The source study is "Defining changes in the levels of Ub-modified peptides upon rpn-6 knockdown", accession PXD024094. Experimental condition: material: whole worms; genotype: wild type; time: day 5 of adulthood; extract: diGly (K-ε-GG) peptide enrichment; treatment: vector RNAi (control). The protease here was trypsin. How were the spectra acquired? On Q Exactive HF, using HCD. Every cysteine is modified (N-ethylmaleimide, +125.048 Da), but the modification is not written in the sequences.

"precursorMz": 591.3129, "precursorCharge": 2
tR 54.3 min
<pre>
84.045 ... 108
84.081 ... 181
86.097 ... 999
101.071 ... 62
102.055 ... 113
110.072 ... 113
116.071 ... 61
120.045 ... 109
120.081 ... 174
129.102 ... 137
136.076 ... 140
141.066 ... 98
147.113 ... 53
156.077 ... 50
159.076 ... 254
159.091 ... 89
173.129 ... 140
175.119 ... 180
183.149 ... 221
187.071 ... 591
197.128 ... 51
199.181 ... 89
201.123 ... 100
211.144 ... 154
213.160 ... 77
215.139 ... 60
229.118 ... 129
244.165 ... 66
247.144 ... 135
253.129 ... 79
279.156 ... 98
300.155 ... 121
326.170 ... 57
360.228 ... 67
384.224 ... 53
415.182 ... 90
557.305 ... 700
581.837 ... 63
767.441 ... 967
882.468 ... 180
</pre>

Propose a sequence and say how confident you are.
GELDPIPVADR (99%)

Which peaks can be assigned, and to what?
mz,ion
86.097,Imm-L/I
767.441,y7+
557.305,y5+
187.071,b2+
159.076,a2+
183.149,PI-CO internal
175.119,y1+
882.468,y8+
211.144,PI internal
229.118,LD internal
300.155,b3+
102.055,Imm-E
84.045,Imm-E-H2O
201.123,LD-CO internal
279.156,y5++
415.182,b4+
326.170,LDP internal
384.224,y7++
197.128,PV internal

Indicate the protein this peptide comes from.
C-type LECtin (clec-63, O45444), residues 186 to 196.

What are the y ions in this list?
y1, y5, y7 and y8.